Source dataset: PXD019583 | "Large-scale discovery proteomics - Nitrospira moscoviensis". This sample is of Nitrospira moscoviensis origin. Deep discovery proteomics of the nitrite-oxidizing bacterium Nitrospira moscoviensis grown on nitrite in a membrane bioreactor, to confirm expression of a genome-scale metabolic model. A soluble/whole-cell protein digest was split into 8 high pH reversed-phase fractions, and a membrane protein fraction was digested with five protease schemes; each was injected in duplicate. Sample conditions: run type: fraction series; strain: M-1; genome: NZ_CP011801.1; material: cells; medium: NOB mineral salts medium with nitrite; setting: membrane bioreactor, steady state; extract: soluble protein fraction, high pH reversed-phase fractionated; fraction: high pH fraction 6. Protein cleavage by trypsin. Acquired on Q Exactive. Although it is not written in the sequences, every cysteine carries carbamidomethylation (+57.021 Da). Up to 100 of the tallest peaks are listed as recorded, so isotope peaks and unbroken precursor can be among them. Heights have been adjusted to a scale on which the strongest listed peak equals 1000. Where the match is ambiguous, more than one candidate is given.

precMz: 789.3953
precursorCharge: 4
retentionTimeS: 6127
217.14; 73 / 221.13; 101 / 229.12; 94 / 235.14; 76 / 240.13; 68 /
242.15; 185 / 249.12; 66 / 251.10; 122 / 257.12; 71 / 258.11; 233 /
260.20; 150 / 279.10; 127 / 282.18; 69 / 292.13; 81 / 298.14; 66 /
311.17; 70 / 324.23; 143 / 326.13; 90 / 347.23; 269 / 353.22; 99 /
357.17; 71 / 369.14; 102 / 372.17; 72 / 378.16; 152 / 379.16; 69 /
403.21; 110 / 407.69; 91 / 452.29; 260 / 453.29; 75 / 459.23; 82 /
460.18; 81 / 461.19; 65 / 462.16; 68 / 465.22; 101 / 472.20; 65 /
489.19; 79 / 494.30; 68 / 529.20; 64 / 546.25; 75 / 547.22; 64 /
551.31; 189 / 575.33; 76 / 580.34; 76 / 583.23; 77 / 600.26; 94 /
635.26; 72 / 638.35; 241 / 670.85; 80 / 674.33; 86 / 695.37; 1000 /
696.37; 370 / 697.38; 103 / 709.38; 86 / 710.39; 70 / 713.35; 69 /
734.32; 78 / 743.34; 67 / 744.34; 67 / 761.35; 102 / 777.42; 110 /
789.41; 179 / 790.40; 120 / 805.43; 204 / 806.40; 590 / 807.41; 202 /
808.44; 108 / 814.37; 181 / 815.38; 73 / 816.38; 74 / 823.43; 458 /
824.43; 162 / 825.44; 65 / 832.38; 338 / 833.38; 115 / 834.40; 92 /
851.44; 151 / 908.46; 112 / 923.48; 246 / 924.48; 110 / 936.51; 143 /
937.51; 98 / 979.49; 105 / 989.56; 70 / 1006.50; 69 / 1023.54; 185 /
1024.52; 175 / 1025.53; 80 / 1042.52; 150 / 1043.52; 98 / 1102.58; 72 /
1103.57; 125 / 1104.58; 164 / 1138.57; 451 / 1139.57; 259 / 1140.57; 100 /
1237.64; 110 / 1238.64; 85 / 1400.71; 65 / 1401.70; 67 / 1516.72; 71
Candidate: VIMDSQSAPLLQGAEVDYVDSLQGSGFSIK
Chance of being right: 99%
PTMs: none; Calculated monoisotopic mass: 3153.5540 Da; Precursor error: -0.6 ppm; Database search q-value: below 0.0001; Source protein: Iron-sulfur cluster insertion protein ErpA 2 (erpA, A0A0K2GHP6); Residues: 61-90; Protein's organism: Nitrospira moscoviensis
Peak assignments:
695.37,y7
806.40,y8-NH3
823.43,y8
1138.57,y11
696.37,y7 iso1
832.38,b8
347.23,y3
452.29,int. PLLQ
1139.57,y11 iso1
638.35,y6
258.11,int. GAE
805.43,y8-H2O
807.41,y8-NH3 iso1
551.31,y5
1023.54,y10
242.15,int. LQ
814.37,b8-H2O
1024.52,b10-H2O
824.43,y8 iso1
378.16,int. VDY
1042.52,b10
260.20,y2
936.51,y9
324.23,int. PLL
279.10,int. DY
251.10,int. DY-CO
833.38,b8 iso1
1237.64,y12
403.21,y8-H2O(2+)
697.38,y7 iso2
761.35,b7
1140.57,y11 iso2
937.51,y9 iso1
229.12,int. EV
1238.64,y12 iso1
459.23,b4
292.13,int. SGF
1025.53,b10-H2O iso1
580.34,int. PLLQGA
453.29,int. PLLQ iso1
546.25,b5
816.38,b8-H2O iso2
815.38,b8-H2O iso1
257.12,int. QGA
357.17,int. GAEV
311.17,y6-NH3(2+)
1006.50,y10-NH3
379.16,int. SGFS
282.18,int. APL
494.30,y4
462.16,int. MDSQ
743.34,b7-H2O
1401.70,y13 iso1
825.44,y8 iso2
1400.71,y13